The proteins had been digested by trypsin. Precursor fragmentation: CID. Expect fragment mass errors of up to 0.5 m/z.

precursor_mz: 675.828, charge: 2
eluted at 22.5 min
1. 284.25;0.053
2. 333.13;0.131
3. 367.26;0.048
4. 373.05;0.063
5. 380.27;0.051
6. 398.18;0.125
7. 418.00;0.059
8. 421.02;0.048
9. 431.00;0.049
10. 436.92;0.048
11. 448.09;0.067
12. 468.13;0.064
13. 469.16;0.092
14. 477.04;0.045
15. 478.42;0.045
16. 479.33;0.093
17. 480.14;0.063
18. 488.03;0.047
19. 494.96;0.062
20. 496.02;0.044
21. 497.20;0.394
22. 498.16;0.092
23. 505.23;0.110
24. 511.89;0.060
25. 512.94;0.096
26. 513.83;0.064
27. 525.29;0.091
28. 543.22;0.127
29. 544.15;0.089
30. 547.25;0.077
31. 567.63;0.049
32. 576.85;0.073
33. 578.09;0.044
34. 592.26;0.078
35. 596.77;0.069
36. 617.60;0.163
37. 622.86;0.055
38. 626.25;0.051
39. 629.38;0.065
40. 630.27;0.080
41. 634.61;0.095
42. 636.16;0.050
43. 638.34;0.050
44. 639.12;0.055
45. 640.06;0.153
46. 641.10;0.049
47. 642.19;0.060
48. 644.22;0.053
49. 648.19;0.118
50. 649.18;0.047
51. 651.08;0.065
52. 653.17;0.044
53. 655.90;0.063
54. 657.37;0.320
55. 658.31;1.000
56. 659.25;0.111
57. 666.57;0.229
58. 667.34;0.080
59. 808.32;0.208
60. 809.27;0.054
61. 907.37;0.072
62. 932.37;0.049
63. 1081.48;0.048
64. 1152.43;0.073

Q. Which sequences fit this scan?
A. VVASSVESSSDAGR (very high, 99%)

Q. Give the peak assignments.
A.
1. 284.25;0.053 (unknown)
2. 333.13;0.131 (unknown)
3. 367.26;0.048 (unknown)
4. 373.05;0.063 (unknown)
5. 380.27;0.051 (unknown)
6. 398.18;0.125 (unknown)
7. 418.00;0.059 (unknown)
8. 421.02;0.048 (unknown)
9. 431.00;0.049 (unknown)
10. 436.92;0.048 (unknown)
11. 448.09;0.067 (unknown)
12. 468.13;0.064 (unknown)
13. 469.16;0.092 (unknown)
14. 477.04;0.045 (unknown)
15. 478.42;0.045 (unknown)
16. 479.33;0.093 (unknown)
17. 480.14;0.063 (unknown)
18. 488.03;0.047 (unknown)
19. 494.96;0.062 (unknown)
20. 496.02;0.044 (unknown)
21. 497.20;0.394 (unknown)
22. 498.16;0.092 (unknown)
23. 505.23;0.110 (y5)
24. 511.89;0.060 (unknown)
25. 512.94;0.096 (unknown)
26. 513.83;0.064 (unknown)
27. 525.29;0.091 (b6-H2O)
28. 543.22;0.127 (b6)
29. 544.15;0.089 (unknown)
30. 547.25;0.077 (unknown)
31. 567.63;0.049 (unknown)
32. 576.85;0.073 (unknown)
33. 578.09;0.044 (unknown)
34. 592.26;0.078 (y6)
35. 596.77;0.069 (unknown)
36. 617.60;0.163 (unknown)
37. 622.86;0.055 (unknown)
38. 626.25;0.051 (unknown)
39. 629.38;0.065 (unknown)
40. 630.27;0.080 (unknown)
41. 634.61;0.095 (unknown)
42. 636.16;0.050 (unknown)
43. 638.34;0.050 (unknown)
44. 639.12;0.055 (unknown)
45. 640.06;0.153 (unknown)
46. 641.10;0.049 (unknown)
47. 642.19;0.060 (unknown)
48. 644.22;0.053 (unknown)
49. 648.19;0.118 (unknown)
50. 649.18;0.047 (unknown)
51. 651.08;0.065 (unknown)
52. 653.17;0.044 (unknown)
53. 655.90;0.063 (unknown)
54. 657.37;0.320 (unknown)
55. 658.31;1.000 (unknown)
56. 659.25;0.111 (unknown)
57. 666.57;0.229 (parent-H2O^2+)
58. 667.34;0.080 (unknown)
59. 808.32;0.208 (y8)
60. 809.27;0.054 (y8 isotope)
61. 907.37;0.072 (y9)
62. 932.37;0.049 (unknown)
63. 1081.48;0.048 (y11)
64. 1152.43;0.073 (y12)

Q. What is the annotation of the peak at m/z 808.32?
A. You are looking at y8 at m/z 808.32, which corresponds to the last 8 residues (ESSSDAGR), charge 1+.

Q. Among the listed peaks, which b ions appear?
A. b6.

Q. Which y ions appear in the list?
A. y5, y6, y8, y9, y11 and y12.

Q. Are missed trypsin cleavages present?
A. No missed sites.